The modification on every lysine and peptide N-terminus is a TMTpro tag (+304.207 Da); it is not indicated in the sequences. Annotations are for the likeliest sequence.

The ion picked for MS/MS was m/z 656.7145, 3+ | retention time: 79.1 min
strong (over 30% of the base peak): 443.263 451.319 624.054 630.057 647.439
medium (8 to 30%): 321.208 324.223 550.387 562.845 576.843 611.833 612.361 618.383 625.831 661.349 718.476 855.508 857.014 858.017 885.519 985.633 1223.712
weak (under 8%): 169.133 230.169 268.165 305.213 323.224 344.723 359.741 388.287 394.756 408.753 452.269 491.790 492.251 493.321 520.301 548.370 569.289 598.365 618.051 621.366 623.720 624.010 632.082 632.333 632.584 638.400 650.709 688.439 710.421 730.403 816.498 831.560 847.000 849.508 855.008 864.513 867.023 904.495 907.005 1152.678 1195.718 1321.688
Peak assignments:
451.319	y1
550.387	y2
647.439	y3
324.223	y3^2
718.476	y4
359.741	y4^2
831.560	y5
985.633	y7
493.321	y7^2
688.439	b3
344.723	b3^2
816.498	b4
408.753	b4^2
492.251	b5^2
569.289	b7^2
625.831	b8^2
1321.688	b9
661.349	b9^2
632.333	y9-NH3^2
885.519	b5-H3PO4
443.263	b5-H3PO4^2
491.790	b6-H3PO4^2
520.301	b7-H3PO4^2
1152.678	b8-H3PO4
576.843	b8-H3PO4^2
1223.712	b9-H3PO4
612.361	b9-H3PO4^2
710.421	b11-H3PO4^2
624.054	precursor-H3PO4^3
650.709	precursor-H2O^3
268.165	internal PGL
305.213	whole tag
Ranked matches: {"RLNQS(ph)PGLAPVK": "secure, 99%"}
Modifications: phosphorylation on S5; Molecular formula: C72[13C]14H149N20[15N]4O25P; Monoisotopic mass: 1967.1214 Da; Error: +0.1 ppm; Explained intensity: 67%; Precursor neutral mass: 1967.122 Da; Order not fixed by the main ion series: R1-N3, P6-G7

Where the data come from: Sample conditions: fraction: 1. Peptides were generated by digestion with trypsin. Dissociation method: HCD.